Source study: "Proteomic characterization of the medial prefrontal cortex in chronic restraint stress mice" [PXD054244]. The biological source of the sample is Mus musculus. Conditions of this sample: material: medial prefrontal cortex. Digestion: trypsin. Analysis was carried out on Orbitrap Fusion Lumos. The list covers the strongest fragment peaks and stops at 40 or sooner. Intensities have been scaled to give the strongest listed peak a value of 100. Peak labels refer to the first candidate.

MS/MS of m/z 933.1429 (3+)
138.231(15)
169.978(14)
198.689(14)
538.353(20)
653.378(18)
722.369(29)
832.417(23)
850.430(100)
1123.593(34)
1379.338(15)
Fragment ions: 538.353 is y2 +SK(+304.21), 653.378 is y3 +D, 1123.593 is y8, 722.369 is b4, 850.430 is b5 +Q, 832.417 is b5-H2O
Rank 1: (+304.21)-NDTSQPPTLNSSQPANSTDSK(+304.21) (strong)
Precursor error: +1.6 ppm | Bond coverage: 5 of 20 | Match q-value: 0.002 | Order not shown by the fragments: N1-S4, P6-Q13, P14-T18, S20-K21